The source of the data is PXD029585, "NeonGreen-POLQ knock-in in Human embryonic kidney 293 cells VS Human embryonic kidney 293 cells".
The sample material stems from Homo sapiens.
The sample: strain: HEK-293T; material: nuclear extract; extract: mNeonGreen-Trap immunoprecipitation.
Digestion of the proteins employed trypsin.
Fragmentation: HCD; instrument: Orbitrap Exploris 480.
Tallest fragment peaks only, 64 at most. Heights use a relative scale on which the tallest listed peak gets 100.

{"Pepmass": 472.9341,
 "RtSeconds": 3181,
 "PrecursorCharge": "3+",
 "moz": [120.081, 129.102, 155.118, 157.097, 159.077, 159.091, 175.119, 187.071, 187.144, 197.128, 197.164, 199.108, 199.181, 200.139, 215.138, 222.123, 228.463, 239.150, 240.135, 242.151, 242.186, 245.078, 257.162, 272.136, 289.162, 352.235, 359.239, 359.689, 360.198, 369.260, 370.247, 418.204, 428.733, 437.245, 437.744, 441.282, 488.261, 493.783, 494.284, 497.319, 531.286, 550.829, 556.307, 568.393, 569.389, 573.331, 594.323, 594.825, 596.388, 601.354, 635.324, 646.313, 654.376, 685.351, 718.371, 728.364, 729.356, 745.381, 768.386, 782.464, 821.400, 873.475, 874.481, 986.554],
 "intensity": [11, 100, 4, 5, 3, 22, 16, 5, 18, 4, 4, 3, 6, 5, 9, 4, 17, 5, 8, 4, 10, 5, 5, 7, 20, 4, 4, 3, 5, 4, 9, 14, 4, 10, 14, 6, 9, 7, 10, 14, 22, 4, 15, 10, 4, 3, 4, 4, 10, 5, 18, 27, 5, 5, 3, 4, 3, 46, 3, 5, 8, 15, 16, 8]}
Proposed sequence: RVLQVWFQNAR (likely); RVIQVWFQNAR (unlikely)
The I/L forms fit the peaks equally well.
Measured neutral mass: 1415.780 Da
Assignments, assuming the first:
- imm. W, 159.091
- y5, 635.324
- y1, 175.119
- b4, 497.319
- b2-17^2, 120.081
- b5, 596.388
- a5, 568.393
- y4, 488.261
- y6, 821.400
- b6, 782.464
- b2-17, 239.150
- y3, 360.198
- b3, 369.260
- b3-17, 352.235